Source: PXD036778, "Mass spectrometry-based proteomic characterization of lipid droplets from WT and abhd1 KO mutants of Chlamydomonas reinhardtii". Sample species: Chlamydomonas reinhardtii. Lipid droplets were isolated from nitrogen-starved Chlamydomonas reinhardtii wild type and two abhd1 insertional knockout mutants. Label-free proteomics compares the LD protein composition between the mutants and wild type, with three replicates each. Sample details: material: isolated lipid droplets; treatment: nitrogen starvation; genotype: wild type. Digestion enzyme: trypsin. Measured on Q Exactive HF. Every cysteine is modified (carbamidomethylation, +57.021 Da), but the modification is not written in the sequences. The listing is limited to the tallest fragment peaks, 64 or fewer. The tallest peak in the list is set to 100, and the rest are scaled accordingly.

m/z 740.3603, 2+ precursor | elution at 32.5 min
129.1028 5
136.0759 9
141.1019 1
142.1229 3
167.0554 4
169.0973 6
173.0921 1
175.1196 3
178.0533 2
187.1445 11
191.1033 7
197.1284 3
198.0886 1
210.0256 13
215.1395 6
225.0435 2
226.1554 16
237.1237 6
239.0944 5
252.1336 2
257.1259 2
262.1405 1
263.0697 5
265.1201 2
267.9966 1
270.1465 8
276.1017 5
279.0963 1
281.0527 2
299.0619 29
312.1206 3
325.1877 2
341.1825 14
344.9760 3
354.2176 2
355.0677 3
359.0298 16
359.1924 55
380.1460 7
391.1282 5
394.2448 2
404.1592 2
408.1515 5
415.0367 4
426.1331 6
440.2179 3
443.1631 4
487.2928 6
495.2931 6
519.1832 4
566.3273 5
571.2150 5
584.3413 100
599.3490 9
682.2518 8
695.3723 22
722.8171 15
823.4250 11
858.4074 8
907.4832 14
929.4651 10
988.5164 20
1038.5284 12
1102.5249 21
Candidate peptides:
- ITYDM[+15.9949]QQPKPATA - 0.99
Modified residues: oxidation on M5; Chemical formula: C64H102N16O22S; Calculated mass: 1478.7075 Da; Precursor error: -1.0 ppm; Explained intensity: 62%; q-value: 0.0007; Observed mass: 1478.706 Da
Interpreted peaks: 136.08 immonium Y, 141.10 int(PA-CO), 169.10 int(PA), 173.09 y2-H2O, 187.14 a2, 191.10 y2, 197.13 b2-H2O, 215.14 b2, 226.16 int(PK), 237.12 int(TY-CO), 252.13 int(PAT-H2O), 257.13 int(QQ), 262.14 y3, 263.07 int(DM[+15.9949]), 265.12 int(TY), 270.15 int(PAT), 276.10 int(M[+15.9949]Q), 279.10 int(YD), 341.18 y4-H2O, 354.22 int(QPK), 359.19 y4, 380.15 int(TYD), 391.13 int(DM[+15.9949]Q), 394.24 int(PKPA), 404.16 int(M[+15.9949]QQ), 426.13 int(YDM[+15.9949]), 487.29 y5, 495.29 int(PKPAT), 566.33 y6-H2O, 584.34 y6, 695.37 y7-NH3, 1038.53 y10-CH4SO, 1102.52 y10